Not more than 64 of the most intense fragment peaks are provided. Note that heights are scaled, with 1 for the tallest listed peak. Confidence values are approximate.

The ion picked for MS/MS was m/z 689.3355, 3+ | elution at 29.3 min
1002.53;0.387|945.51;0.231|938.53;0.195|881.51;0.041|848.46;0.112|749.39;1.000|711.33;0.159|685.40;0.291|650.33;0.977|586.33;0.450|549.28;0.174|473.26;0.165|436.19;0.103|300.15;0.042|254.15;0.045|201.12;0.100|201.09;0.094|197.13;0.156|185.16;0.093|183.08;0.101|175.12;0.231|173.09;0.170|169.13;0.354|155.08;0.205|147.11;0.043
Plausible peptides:
1. EAEGKDVSTM[+15.9949]GPVVTLM[+15.9949]GGR (prob. 0.90)
Modifications: oxidation on M10 and oxidation on M17
Formula: C84H144N24O32S2
Calculated mass: 2064.9820 Da
Mass error: +1.3 ppm
Bonds covered: 9 of 19
Measured neutral mass: 2064.985 Da
Order taken from the database: E1-A2, E3-M10, M17-G19
Explained peaks: {"y1+": 175.12, "y4+": 436.19, "y5+": 549.28, "y6+": 650.33, "y7+": 749.39, "y8+": 848.46, "y9+": 945.51, "y9++": 473.26, "y10+": 1002.53, "b2+": 201.09, "y6-CH4SO+": 586.33, "y7-CH4SO+": 685.40, "y9-CH4SO+": 881.51, "y10-CH4SO+": 938.53, "b2-H2O+": 183.08, "b7-H2O+": 711.33, "a2+": 173.09, "int(GP)": 155.08, "int(PV-CO)": 169.13, "int(PV)": 197.13, "int(VT)": 201.12, "int(GPV)": 254.15}

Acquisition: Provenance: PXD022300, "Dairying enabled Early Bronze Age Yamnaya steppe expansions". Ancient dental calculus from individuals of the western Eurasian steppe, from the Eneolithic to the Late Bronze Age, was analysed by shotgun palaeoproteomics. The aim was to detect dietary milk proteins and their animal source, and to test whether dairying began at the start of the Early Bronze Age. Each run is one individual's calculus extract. Experimental condition: organism: Homo sapiens; material: dental calculus (ancient). Enzymatic digestion was performed using trypsin. Which instrument? Q Exactive HF.